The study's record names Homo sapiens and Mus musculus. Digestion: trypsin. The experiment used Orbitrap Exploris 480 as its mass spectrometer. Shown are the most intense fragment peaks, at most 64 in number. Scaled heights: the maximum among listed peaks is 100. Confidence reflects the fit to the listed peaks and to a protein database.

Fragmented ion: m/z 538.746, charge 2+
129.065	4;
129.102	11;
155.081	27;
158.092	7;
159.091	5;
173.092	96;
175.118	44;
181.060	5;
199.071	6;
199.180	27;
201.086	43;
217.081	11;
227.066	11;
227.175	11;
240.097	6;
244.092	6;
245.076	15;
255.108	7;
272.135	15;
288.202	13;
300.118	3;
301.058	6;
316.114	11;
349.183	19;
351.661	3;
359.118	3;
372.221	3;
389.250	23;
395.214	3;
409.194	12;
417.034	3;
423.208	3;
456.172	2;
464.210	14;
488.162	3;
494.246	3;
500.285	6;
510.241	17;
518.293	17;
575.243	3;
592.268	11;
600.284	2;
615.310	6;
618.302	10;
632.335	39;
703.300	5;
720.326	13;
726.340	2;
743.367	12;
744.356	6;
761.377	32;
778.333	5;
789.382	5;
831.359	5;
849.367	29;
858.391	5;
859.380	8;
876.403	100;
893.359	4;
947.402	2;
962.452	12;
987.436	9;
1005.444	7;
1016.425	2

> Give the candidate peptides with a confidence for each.
1. AEDENETLR | 99%

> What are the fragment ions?
- y1-NH3, 158.092
- a2, 173.092
- y1, 175.118
- b2, 201.086
- int(ED-CO), 217.081
- int(ED-H2O), 227.066
- int(EN), 244.092
- int(ED), 245.076
- y2, 288.202
- b3, 316.114
- int(DEN), 359.118
- y3-NH3, 372.221
- y3, 389.250
- int(EDEN), 488.162
- y4-H2O, 500.285
- y4, 518.293
- y5-NH3, 615.310
- y5, 632.335
- y6-H2O, 743.367
- y6-NH3, 744.356
- y6, 761.377
- y7-H2O, 858.391
- y7-NH3, 859.380
- y7, 876.403
- y8-H2O, 987.436
- y8, 1005.444

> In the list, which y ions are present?
y1, y2, y3, y4, y5, y6, y7 and y8.

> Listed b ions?
b2 and b3.

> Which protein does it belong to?
Microtubule cross-linking factor 1 (MTCL1, Q9Y4B5, Homo sapiens), residues 449 to 457.

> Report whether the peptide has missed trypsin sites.
The peptide contains none.